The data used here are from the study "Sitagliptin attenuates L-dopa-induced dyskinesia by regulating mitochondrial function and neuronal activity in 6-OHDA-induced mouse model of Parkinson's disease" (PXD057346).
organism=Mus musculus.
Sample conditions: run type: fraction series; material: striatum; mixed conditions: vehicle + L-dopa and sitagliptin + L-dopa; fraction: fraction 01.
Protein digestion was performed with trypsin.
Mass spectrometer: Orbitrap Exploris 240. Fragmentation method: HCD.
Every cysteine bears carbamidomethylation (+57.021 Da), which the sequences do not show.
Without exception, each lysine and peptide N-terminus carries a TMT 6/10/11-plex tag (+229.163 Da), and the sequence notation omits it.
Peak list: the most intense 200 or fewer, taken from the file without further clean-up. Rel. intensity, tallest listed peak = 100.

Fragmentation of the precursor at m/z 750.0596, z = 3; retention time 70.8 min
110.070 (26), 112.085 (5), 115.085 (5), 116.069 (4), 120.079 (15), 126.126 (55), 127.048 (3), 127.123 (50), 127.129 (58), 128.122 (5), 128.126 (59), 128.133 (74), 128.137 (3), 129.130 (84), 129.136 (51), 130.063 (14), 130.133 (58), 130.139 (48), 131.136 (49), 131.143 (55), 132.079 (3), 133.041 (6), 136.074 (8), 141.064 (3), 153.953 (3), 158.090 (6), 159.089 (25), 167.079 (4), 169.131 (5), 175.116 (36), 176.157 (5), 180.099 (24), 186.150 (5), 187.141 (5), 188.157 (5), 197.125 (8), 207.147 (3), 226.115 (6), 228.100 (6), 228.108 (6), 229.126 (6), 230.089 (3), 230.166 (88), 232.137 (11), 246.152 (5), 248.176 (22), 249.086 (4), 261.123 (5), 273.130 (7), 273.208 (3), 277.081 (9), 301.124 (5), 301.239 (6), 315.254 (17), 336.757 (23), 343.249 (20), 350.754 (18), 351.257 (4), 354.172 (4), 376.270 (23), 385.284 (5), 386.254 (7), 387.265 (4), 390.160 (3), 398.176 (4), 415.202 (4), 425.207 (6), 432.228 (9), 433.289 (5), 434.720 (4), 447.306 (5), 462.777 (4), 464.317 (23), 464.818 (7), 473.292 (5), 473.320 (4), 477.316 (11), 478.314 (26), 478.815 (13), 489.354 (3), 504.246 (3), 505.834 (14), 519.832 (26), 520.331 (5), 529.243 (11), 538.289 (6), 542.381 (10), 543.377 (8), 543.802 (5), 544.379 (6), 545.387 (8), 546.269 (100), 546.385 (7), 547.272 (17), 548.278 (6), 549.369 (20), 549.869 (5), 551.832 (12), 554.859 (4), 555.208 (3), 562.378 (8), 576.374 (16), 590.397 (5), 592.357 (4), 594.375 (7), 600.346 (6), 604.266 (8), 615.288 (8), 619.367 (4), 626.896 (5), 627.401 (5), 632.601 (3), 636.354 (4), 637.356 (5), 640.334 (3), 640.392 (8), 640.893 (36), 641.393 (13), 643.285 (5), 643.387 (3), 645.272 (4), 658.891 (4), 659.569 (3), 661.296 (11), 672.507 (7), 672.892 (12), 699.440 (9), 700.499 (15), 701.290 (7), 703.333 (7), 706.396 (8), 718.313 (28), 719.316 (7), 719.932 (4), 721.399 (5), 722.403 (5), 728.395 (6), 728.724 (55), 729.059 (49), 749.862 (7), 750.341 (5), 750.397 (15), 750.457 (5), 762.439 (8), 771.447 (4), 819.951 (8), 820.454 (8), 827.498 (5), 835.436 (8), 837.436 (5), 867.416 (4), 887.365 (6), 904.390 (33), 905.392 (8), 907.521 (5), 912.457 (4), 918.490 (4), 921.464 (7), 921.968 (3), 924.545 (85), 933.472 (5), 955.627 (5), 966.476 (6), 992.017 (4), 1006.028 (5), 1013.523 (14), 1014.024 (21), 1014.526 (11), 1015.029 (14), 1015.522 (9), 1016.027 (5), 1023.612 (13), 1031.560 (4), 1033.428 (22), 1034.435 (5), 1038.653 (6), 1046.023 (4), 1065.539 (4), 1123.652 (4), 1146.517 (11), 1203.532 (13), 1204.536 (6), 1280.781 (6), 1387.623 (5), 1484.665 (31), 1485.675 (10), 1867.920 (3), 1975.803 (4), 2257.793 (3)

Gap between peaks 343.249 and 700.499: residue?
A gap of 357.250 fits lysine (K) with a TMT 6/10/11-plex tag, residue mass 357.258.

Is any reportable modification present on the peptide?
Yes, the peptide is modified: oxidation on M6 and deamidation on N11.

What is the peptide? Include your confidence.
{"LKPGTM[+15.9949]IEWGN[+0.9840]NWAR": 0.98}

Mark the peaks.
  175.12 y1
  246.15 y2
  432.23 y3
  546.27 y4
  661.30 y5
  718.31 y6
  904.39 y7
  1033.43 y8
  1146.52 y9
  343.25 b1
  700.50 b2
  350.75 b2++
  955.63 b5
  478.31 b5++
  551.83 b6++
  672.89 b8++
  158.09 y1-NH3
  229.13 y2-NH3
  415.20 y3-NH3
  529.24 y4-NH3
  701.29 y6-NH3
  887.37 y7-NH3
  1387.62 y12-CH4SO
  1484.67 y13-CH4SO
  1038.65 b6-CH4SO
  1280.78 b8-CH4SO
  315.25 a1
  672.51 a2
  728.72 precursor-CH4SO+++
  390.16 internal-M[+15.9949]IE
  112.09 Imm-R-NH3
  159.09 Imm-W
  230.17 intact tag
  126.13 tag reporter
  127.12 tag reporter
  127.13 tag reporter
  128.12 tag reporter
  128.13 tag reporter
  128.13 tag reporter
  128.14 tag reporter
  129.13 tag reporter
  129.14 tag reporter
  130.13 tag reporter
  130.14 tag reporter
  131.14 tag reporter
  131.14 tag reporter
  351.26 b2++ iso1
  478.82 b5++ iso1
  547.27 y4 iso1
  548.28 y4 iso2
  719.32 y6 iso1
  729.06 precursor-CH4SO+++ iso1
  905.39 y7 iso1
  1034.44 y8 iso1
  1485.68 y13-CH4SO iso1

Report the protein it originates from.
Protein NipSnap homolog 1 (Nipsnap1, O55125), residues 192 to 206.

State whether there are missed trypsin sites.
None.

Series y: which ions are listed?
y1, y2, y3, y4, y5, y6, y7, y8 and y9.

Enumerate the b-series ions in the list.
b1, b2, b5, b6 and b8.